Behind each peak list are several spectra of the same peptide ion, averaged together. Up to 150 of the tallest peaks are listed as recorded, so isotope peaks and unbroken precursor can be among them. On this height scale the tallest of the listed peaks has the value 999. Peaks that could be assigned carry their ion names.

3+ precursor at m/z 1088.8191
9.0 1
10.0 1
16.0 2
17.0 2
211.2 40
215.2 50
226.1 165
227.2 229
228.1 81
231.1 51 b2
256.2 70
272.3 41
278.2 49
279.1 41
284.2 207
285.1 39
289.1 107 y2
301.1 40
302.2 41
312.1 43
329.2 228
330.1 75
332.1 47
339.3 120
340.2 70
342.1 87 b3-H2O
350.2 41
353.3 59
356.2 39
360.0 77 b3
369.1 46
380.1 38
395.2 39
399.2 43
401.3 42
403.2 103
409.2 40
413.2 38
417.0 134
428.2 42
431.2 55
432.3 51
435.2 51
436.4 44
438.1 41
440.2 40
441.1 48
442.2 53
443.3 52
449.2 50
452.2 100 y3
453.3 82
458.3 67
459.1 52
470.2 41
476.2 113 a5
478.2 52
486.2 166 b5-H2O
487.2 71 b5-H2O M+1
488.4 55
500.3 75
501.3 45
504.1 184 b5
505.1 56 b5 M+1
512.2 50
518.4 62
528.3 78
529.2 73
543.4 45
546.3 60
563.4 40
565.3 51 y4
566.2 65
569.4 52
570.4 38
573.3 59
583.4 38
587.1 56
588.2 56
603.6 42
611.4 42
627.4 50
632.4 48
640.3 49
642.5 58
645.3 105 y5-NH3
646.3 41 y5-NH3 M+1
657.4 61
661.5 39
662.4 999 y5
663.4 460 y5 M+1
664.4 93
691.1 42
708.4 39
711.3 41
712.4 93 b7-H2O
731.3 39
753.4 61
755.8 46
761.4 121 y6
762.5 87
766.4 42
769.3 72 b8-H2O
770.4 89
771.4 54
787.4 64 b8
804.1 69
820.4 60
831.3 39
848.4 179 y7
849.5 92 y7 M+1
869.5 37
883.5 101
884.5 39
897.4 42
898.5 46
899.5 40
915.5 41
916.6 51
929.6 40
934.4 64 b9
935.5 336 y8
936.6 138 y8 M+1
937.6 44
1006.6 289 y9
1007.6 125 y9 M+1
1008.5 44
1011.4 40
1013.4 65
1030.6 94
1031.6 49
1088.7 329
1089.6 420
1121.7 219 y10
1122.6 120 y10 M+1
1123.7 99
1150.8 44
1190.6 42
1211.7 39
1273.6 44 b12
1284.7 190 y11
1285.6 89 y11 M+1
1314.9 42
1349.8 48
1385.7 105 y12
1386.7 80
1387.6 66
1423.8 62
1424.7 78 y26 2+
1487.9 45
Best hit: C[Pyro-carbamidomethyl]SEGSPEGFNPQLFTSGTTYDASSVPLYNR
Estimated probability: 99%
Mods: cyclised carbamidomethylation on C1; Calculated mass: 3263.4353 Da; Share of listed intensity explained: 41%; Bond coverage: 18 of 29; From protein: Dipeptide-binding protein (dppA, P23847); Protein's organism: Escherichia coli

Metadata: The sample was prepared from Escherichia coli. These are HCD spectra. MS2 resolution: low (0.5 m/z tolerance).